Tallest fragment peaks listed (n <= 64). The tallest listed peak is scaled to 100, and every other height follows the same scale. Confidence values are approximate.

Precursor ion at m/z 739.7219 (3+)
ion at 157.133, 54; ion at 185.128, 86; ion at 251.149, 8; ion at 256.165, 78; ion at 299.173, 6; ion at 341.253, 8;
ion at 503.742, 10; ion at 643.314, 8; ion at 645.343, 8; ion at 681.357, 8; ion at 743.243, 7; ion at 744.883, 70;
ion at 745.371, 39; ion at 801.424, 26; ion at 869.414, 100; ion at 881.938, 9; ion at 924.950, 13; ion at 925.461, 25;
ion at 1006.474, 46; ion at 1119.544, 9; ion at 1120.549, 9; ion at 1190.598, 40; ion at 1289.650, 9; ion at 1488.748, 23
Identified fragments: 869.41 = y7+, 185.13 = b2+, 256.17 = b3+, 744.88 = y14++, 157.13 = a2+, 1006.47 = y8+, 1190.60 = y10+, 801.42 = y15++, 1488.75 = y14+, 924.95 = y17++, 503.74 = y8++, 1120.55 = y9+ M+1, 1119.54 = y9+, 1289.65 = y11+, 251.15 = internal LH, 643.31 = y5+, 645.34 = y11++, 299.17 = internal GAAV
Call: ALALSC(cam)IGAAVALHPESFFSR
Est. probability: 99%
Lower-ranked matches: none
Precursor mass error: +1.2 ppm
Backbone bonds with an ion: 11 of 20
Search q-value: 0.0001
Protein: Huntingtin (Htt, P42859)
Position in protein: 693-713
Observed mass: 2216.144 Da

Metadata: The origin of the sample is Mus musculus. Conditions of this sample: material: macrophages; treatment: interleukin-4; extract: K-ε-GG ubiquitin remnant peptide enrichment. Protein cleavage by trypsin. Instrument = Q Exactive; fragmentation = HCD.